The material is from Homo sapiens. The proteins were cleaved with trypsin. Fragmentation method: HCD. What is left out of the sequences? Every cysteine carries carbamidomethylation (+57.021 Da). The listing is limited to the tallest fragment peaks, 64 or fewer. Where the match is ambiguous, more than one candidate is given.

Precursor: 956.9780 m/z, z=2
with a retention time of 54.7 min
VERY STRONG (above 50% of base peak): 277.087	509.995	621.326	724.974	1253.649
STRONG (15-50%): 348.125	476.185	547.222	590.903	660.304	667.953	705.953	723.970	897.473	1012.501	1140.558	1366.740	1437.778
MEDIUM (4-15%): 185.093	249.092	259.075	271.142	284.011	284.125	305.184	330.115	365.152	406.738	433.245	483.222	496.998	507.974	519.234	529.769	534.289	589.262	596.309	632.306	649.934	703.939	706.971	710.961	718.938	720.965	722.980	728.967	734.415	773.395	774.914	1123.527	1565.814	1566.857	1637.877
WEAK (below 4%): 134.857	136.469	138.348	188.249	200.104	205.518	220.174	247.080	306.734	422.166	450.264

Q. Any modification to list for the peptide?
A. Yes, the peptide carries oxidation on M1.

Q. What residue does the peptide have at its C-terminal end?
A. Lysine (K)

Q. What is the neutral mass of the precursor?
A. The expression (m/z − 1.00728) × 2 evaluates to 1911.941 Da.

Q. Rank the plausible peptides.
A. M[Oxidation]EAQALLQDYISTQSAK
Match probability: 0.99
Other possibilities: none found

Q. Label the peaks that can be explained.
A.
200.104 → int(AQ)
249.092 → a2
259.075 → b2-H2O
271.142 → int(AQA)
277.087 → b2
284.125 → b3-CH4SO
305.184 → y3
330.115 → b3-H2O
348.125 → b3
433.245 → y4
476.185 → b4
483.222 → b5-CH4SO
534.289 → y5
547.222 → b5
596.309 → b6-CH4SO
621.326 → y6
660.304 → b6
734.415 → y7
773.395 → b7
774.914 → y14-NH3^2
897.473 → y8
1012.501 → y9
1123.527 → y10-NH3
1140.558 → y10
1253.649 → y11
1366.740 → y12
1437.778 → y13
1565.814 → y14